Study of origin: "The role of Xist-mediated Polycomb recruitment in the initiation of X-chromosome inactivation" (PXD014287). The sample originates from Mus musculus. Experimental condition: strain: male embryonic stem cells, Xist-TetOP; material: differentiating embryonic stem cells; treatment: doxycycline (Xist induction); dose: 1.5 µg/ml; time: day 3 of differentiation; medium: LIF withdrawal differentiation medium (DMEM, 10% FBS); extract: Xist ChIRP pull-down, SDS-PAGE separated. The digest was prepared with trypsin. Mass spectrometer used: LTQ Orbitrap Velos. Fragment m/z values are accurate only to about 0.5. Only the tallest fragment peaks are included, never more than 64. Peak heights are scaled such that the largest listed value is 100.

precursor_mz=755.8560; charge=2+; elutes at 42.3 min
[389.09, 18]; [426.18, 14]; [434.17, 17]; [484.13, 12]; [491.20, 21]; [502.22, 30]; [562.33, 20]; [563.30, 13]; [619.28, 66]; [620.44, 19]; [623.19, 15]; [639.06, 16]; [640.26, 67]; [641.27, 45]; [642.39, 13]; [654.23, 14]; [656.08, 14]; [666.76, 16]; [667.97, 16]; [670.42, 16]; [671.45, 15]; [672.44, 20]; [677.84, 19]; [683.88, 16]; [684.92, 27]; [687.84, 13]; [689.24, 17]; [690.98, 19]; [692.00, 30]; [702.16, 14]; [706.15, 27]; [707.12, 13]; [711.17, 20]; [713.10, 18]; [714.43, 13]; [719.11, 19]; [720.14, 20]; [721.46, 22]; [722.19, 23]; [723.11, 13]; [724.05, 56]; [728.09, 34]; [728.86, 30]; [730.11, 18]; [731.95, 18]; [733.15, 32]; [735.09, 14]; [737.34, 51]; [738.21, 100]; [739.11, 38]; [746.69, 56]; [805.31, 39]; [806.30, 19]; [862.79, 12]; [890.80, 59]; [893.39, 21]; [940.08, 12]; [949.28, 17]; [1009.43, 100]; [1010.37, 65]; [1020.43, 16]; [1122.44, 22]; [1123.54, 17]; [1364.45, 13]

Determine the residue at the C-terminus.
The residue is lysine (K).

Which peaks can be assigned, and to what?
| m/z | ion |
|---|---|
| 434.17 | y(4)+ |
| 491.20 | y(5)+ |
| 562.33 | y(6)+ |
| 619.28 | y(7)+ |
| 805.31 | y(8)+ |
| 1009.43 | y(10)+ |
| 1122.44 | y(11)+ |
| 692.00 | y(13)++ |
| 389.09 | b(4)+ |
| 502.22 | b(5)+ |
| 706.15 | b(7)+ |
| 949.28 | b(9)+ |
| 1020.43 | b(10)+ |
| 1364.45 | b(14)+ |
| 484.13 | b(5)-H2O+ |
| 746.69 | prec-H2O++ |
| 620.44 | y(7)+ M+1 |
| 707.12 | b(7)+ M+1 |
| 806.30 | y(8)+ M+1 |
| 1010.37 | y(10)+ M+1 |
| 1123.54 | y(11)+ M+1 |

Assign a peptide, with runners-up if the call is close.
- AGEMLGM[+15.9949]WGAGSSLK: 99%

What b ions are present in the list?
b4, b5, b7, b9, b10 and b14.

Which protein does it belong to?
CDKN1A interacting zinc finger protein 1 (Ciz1, Q8VEH2), residues 479 to 493.

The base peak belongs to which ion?
m/z 1009.43, ion y(10)+, the last 10 residues (GMWGAGSSLK), charge 1+.